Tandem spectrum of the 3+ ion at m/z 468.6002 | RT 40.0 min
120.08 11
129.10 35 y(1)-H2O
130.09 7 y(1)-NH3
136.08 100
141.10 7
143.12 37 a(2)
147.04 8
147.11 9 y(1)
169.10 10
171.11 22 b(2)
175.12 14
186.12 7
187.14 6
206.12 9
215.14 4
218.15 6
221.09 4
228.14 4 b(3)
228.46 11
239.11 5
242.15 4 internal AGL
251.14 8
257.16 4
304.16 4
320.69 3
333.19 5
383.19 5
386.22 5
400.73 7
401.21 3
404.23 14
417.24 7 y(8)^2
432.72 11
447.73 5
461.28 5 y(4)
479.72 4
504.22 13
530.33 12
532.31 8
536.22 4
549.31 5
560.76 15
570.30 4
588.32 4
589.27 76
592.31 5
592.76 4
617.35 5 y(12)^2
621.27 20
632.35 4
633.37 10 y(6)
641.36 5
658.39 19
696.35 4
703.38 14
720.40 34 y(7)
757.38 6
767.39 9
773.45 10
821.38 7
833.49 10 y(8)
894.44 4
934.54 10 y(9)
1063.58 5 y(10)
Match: VAGLETISTATGRK
Posterior probability: 99%
Close rivals: nothing close
Monoisotopic mass: 1402.7780 Da; Precursor mass error: +0.6 ppm; Cleavages seen: 9 of 13; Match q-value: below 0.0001; Protein: Delta(14)-sterol reductase TM7SF2 (TM7SF2, O76062); Protein positions: 323-336; Species: Homo sapiens

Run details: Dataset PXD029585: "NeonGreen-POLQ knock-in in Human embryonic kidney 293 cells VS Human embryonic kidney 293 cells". Sample from Homo sapiens. Conditions of this sample: strain: HEK-293T; material: nuclear extract; extract: mNeonGreen-Trap immunoprecipitation. Proteins were proteolysed with trypsin. Fragmentation by HCD; spectra measured on Orbitrap Exploris 480.